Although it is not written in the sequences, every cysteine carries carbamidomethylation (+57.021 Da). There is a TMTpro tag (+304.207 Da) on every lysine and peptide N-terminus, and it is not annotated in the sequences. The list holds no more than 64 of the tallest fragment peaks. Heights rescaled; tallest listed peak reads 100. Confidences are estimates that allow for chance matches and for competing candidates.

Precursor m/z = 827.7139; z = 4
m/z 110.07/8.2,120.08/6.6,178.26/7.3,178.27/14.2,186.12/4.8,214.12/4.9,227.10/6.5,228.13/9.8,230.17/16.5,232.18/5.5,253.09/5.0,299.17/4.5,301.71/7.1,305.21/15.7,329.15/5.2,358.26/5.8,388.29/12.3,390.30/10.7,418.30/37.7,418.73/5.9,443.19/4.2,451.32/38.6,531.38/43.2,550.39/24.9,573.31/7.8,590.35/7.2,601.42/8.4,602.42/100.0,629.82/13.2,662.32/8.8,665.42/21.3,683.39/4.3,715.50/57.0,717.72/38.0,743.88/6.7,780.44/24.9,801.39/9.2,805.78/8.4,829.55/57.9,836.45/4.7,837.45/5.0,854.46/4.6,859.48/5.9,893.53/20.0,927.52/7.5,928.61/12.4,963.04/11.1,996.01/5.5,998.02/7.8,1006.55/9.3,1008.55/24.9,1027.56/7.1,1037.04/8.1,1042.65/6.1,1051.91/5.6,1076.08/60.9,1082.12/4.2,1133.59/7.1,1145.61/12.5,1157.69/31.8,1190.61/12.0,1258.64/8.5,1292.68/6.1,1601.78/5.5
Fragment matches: 451.32 y1 +K, 550.39 y2 +V, 665.42 y3 +D, 780.44 y4 +D, 893.53 y5 +I, 1008.55 y6 +D, 1145.61 y7 +H, 573.31 y7^2, 1292.68 y8 +F, 927.52 y10^2 +EK, 963.04 y11^2 +A, 1027.56 y12^2 +E, 1076.08 y13^2 +P, 717.72 y13^3, 1133.59 y14^2 +D, 1190.61 y15^2 +N, 418.30 b1 +I, 531.38 b2 +I, 602.42 b3 +A, 715.50 b4 +I, 829.55 b5 +N, 928.61 b6 +V, 1042.65 b7 +N, 1157.69 b8 +D, 1082.12 b14^2, 805.78 b16^3 +HD, 390.30 a1, 186.12 internal-NV-CO, 214.12 internal-NV, 227.10 internal-PE, 228.13 internal-IN, 253.09 internal-HD, 299.17 internal-AIN, 329.15 internal-VND, 443.19 internal-NVND, 859.48 internal-PEAEK, 1006.55 internal-PEAEKF, 110.07 imm. H, 120.08 imm. F, 305.21 whole tag
Proposed peptide: IIAINVNDPEAEKFHDIDDVK (almost certain, 99%)
Modifications: only the fixed ones
Share of listed intensity explained: 81%
From protein: Inorganic pyrophosphatase 2, mitochondrial (Ppa2, Q91VM9)
Residues: 199-219
Stretches of unproven order: E12-K13

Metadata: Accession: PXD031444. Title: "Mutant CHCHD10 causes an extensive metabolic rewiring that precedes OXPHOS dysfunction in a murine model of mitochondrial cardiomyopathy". Sample species: Mus musculus. Experimental condition: material: heart. The digestion used trypsin. The instrument in this experiment was Orbitrap Fusion Lumos; ions were fragmented by HCD.